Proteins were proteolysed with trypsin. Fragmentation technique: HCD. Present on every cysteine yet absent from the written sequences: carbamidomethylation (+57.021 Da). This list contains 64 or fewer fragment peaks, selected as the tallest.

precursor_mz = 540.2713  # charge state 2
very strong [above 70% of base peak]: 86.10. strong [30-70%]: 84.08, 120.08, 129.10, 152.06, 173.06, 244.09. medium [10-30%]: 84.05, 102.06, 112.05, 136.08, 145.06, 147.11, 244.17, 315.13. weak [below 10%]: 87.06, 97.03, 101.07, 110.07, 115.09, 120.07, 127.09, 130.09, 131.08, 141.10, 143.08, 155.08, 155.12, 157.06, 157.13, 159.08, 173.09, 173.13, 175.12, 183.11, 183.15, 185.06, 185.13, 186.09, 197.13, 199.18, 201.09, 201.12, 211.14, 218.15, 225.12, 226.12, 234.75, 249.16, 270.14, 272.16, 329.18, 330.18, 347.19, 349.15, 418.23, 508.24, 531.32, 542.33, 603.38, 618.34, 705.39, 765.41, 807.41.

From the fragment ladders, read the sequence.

The precursor has m/z 540.2713 and charge 2+, which gives a neutral mass of 1078.528 Da.

y series, C-terminal end first, starting from the mass of water plus a proton (19.018):
y1 147.11: +128.09 = K
y2 218.15: +71.04 = A
y3 347.19: +129.04 = E
y4 418.23: +71.04 = A
y5 531.32: +113.09 = L/I
y6 618.34: +87.02 = S
y7 765.41: +147.07 = F
Between the last y ion and the whole peptide (MH+): 314.13 = a mass that would fit Q + W

Starting from a proton (1.007), the b series reads from the N-terminus:
b(n) 173.06: +172.05 = a mass that would fit D + G
b(n) 244.09: +71.03 = A
b(n) 315.13: +71.04 = A

What the steps support is (172.05 Da)AAFSLAEAK; they leave the rest open. L stands for leucine or isoleucine, which have the same mass.

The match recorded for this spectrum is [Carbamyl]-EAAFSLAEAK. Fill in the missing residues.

Gap 172.05 -> [Carbamyl]-E (172.048)
Calculated mass 1078.529 Da; observed 1078.528 Da.

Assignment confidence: 99%
Peak annotations: y1 at 147.11, y2 at 218.15, y3 at 347.19, y4 at 418.23, y5 at 531.32, y6 at 618.34, y7 at 765.41, b1 at 173.06, b2 at 244.09, b3 at 315.13, y1-H2O at 129.10, y1-NH3 at 130.09, y2-NH3 at 201.12, y3-H2O at 329.18, a1 at 145.06, int AA-CO at 115.09, int AA at 143.08, int LA-CO at 157.13, int AE-CO at 173.09, int LA at 185.13, int AE at 201.09, int SLA at 272.16, immonium E-H2O at 84.05, immonium K-NH3 at 84.08, immonium L/I at 86.10, immonium E at 102.06, immonium F at 120.08